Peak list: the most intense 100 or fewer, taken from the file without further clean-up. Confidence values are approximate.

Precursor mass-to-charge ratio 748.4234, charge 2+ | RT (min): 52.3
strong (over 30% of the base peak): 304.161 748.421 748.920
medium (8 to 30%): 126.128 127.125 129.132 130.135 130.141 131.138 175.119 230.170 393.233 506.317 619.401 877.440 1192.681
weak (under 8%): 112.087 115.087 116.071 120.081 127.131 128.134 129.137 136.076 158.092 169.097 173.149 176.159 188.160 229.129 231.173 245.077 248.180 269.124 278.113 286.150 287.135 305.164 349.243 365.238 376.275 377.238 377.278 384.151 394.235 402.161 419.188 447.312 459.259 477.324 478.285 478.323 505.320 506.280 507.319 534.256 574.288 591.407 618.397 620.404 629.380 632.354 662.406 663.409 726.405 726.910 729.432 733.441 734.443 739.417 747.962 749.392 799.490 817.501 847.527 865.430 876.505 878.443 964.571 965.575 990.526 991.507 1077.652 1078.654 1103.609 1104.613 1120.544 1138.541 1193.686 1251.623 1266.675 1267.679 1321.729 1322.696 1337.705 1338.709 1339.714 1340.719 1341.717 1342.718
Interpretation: [TMT6plex]-YILPTFLDER
ID confidence: confident, 99%
Modified residues: a TMT 6/10/11-plex tag on the N-terminus
Chemical formula: C68[13C]4H111N14[15N]O19
Calculated mass: 1494.8285 Da
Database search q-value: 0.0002
Measured neutral mass: 1494.832 Da
Peak assignments:
mz,ion
175.12,y1
304.16,y2
419.19,y3
877.44,y7
990.53,y8
1103.61,y9
393.23,b1
506.32,b2
619.40,b3
817.50,b5
964.57,b6
1077.65,b7
1192.68,b8
1321.73,b9
158.09,y1-NH3
286.15,y2-H2O
287.14,y2-NH3
402.16,y3-NH3
799.49,b5-H2O
365.24,a1
478.32,a2
591.41,a3
739.42,parent-H2O²⁺
748.42,parent²⁺
245.08,internal-DE
459.26,internal-LPTF
574.29,internal-PTFLD
112.09,imm R-NH3
120.08,imm F
136.08,imm Y
230.17,intact tag
126.13,reporter
127.13,reporter
127.13,reporter
128.13,reporter
129.13,reporter
129.14,reporter
130.14,reporter
130.14,reporter
131.14,reporter
231.17,intact tag 13C
305.16,y2 13C
394.24,b1 13C
507.32,b2 13C
620.40,b3 13C
748.92,parent²⁺ 13C
878.44,y7 13C
965.58,b6 13C
1078.65,b7 13C
1104.61,y9 13C
1193.69,b8 13C
Likely also present: [TMT6plex]-FEPFDMAALAR/2 at m/z 748.89, with b2 506.28, y6 632.35, b5 865.43, y9 991.51, y10 1120.54, b8 1138.54, b9 1251.62

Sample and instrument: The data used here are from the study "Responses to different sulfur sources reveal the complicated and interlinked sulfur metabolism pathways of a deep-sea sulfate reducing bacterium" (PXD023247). The analysed material came from Oceanidesulfovibrio marinus. Recorded for this sample: run type: fraction series; strain: CS1; material: cells. Digestion of the proteins employed trypsin. Which instrument and fragmentation? Q Exactive Plus and HCD.